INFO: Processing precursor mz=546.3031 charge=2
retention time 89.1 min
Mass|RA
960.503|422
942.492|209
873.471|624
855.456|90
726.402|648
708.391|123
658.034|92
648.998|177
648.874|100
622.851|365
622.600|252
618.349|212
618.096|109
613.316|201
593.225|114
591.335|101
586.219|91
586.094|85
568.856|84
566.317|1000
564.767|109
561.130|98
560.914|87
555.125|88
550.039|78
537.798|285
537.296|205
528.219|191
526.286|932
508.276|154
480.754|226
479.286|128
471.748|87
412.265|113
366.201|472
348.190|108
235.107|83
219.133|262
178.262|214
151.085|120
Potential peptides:
1) LPESVSIFSL (0.95)
Calculated mass: 1090.5910 Da
Intensity explained: 62%
Cleavages seen: 5 of 9
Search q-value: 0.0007
From protein: Cyclin-dependent kinase 17 (CDK17, Q00537)
Protein positions: 483-492
Species: Homo sapiens
Order not shown by the fragments: L1-V5
Explained peaks: y5 at 566.317, b5 at 526.286, b7 at 726.402, b8 at 873.471, y3 at 366.201, b9 at 960.503, y2 at 219.133, b9-H2O at 942.492, p-H2O(2+) at 537.296, b6 at 613.316, b5-H2O at 508.276, y4 at 479.286, b7-H2O at 708.391, y3-H2O at 348.190, b8-H2O at 855.456, internal FS at 235.107

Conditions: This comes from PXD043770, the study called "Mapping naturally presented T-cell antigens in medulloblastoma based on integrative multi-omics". Sample organism: Homo sapiens. Recorded for this sample: material: brain tumor tissue; clinical group: medulloblastoma; extract: HLA class I immunoprecipitation (W6/32). Was there a digestion step? No, the peptides were measured without protease treatment. Peptides were fragmented with CID and the spectra were recorded on Orbitrap Fusion Lumos.